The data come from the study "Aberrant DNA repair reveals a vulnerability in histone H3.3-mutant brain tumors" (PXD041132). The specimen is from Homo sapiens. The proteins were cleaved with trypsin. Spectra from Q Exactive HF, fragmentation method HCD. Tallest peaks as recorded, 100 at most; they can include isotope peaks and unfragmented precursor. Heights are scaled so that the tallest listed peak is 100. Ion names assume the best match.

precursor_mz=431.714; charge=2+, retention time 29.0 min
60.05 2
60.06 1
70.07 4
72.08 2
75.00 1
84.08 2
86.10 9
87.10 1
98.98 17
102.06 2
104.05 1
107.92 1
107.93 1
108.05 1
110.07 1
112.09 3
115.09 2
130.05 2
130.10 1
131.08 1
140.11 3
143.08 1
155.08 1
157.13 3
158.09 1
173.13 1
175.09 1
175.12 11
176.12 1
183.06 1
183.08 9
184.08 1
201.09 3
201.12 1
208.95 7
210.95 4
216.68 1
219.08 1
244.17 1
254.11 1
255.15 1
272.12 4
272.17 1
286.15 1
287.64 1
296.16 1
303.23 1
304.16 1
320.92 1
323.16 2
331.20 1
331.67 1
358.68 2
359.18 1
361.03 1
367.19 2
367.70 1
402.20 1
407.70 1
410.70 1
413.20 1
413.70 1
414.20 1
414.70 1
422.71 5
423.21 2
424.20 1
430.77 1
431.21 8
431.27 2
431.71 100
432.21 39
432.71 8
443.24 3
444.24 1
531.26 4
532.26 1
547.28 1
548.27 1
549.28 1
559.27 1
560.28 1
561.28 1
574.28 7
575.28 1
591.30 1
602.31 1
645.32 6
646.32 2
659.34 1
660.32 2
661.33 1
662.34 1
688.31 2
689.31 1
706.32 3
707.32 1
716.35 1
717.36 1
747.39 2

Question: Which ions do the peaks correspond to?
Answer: 431.71 [prec++]; 432.21 [prec++ iso1]; 175.12 [y(1)]; 183.08 [b(2)-H2O]; 432.71 [prec++ iso2]; 574.28 [y(4)-NH3]; 645.32 [y(5)-NH3]; 422.71 [prec-H2O++]; 272.12 [b(3)]; 443.24 [y(3)-NH3]; 112.09 [immonium R-NH3]; 201.09 [b(2)]; 130.05 [b(1)]; 102.06 [a(1)]; 367.19 [y(6)++]; 423.21 [prec-H2O++ iso1]; 358.68 [y(6)-NH3++]; 60.05 [immonium S]; 115.09 [int AA-CO]; 688.31 [b(6)]; 323.16 [y(5)-NH3++]; 646.32 [y(5)-NH3 iso1]; 716.35 [y(6)-NH3]; 304.16 [y(2)]; 559.27 [b(5)]; 331.67 [y(5)++]; 143.08 [int AA]; 575.28 [y(4)-NH3 iso1]; 359.18 [y(6)-NH3++ iso1]; 104.05 [immonium M]; 296.16 [y(4)++]; 184.08 [b(2)-H2O iso1]; 662.34 [y(5)]; 287.64 [y(4)-NH3++]; 158.09 [y(1)-NH3]; 591.30 [y(4)]; 176.12 [y(1) iso1]; 367.70 [y(6)++ iso1]; 286.15 [y(2)-H2O]; 254.11 [b(3)-H2O]; 444.24 [y(3)-NH3 iso1]; 717.36 [y(6)-NH3 iso1]; 689.31 [b(6) iso1]

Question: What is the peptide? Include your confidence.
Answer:
#1 [+42.0106]-SAAMRER: 0.95

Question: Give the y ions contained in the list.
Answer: y1, y2, y4, y5 and y6.

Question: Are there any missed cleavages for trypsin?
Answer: 1 left uncut: after R5.